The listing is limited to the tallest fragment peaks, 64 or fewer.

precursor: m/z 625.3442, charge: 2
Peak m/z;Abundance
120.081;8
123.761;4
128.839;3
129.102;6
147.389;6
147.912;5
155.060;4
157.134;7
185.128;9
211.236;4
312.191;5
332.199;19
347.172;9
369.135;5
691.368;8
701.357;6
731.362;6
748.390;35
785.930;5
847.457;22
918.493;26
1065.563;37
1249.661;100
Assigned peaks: 691.368 is y6, 748.390 is y7 +G, 847.457 is y8 +V, 918.493 is y9 +A, 1065.563 is y10 +F, 185.128 is b2 +AL, 332.199 is b3 +F, 129.102 is y1-H2O, 731.362 is y7-NH3, 157.134 is a2, 120.081 is imm. F
Sequence: ALFAVGHNVGHK
Estimated confidence: fairly high, 90%
Lower-ranked matches: nothing close
Elemental formula: C57H88N18O14
Precursor error: +0.9 ppm
Taxon: Trichoplusia ni
Order not shown by the fragments: A1-L2, H7-K12

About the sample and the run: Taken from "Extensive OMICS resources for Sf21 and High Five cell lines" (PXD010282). The study covers Spodoptera frugiperda and Trichoplusia ni. The proteins underwent trypsin digestion. Where isotope peaks gave a fragment's charge, it was converted to its singly charged m/z.